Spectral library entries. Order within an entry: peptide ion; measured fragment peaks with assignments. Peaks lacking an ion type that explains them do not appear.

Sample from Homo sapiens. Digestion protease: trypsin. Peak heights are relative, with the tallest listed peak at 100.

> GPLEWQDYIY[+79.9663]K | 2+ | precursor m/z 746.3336
m/z 390.141, intensità 55 "y2"
m/z 397.209, intensità 57 "b4"
m/z 407.156, intensità 20 "int(QDY)"
m/z 503.227, intensità 100 "y3"
m/z 666.292, intensità 64 "y4"
m/z 693.326, intensità 10 "b6-H2O"
m/z 711.343, intensità 26 "b6"
m/z 737.822, intensità 87 "precursor-NH3 2+"
m/z 808.370, intensità 22 "b7-H2O"
m/z 909.369, intensità 50 "y6"
m/z 1095.460, intensità 52 "y7"
m/z 1224.509, intensità 94 "y8"
Est. probability: 99%

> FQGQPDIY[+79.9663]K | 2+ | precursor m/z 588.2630
m/z 276.139, intensità 4 "b2"
m/z 333.154, intensità 9 "b3"
m/z 390.145, intensità 23 "y2"
m/z 411.202, intensità 3 "int(QGQP)"
m/z 413.181, intensità 3 "y6-H2O 2+"
m/z 461.220, intensità 11 "b4"
m/z 472.149, intensità 3 "int(DIY[+79.9663])"
m/z 503.233, intensità 8 "y3"
m/z 505.723, intensità 9 "y8-H2O 2+"
m/z 514.731, intensità 5 "y8 2+"
m/z 569.200, intensità 4 "int(PDIY[+79.9663])"
m/z 618.251, intensità 4 "y4"
m/z 715.308, intensità 98 "y5"
m/z 826.336, intensità 10 "y6-NH3"
m/z 883.351, intensità 7 "y7-NH3"
m/z 900.385, intensità 100 "y7"
m/z 1011.421, intensità 12 "y8-NH3"
Est. probability: 99%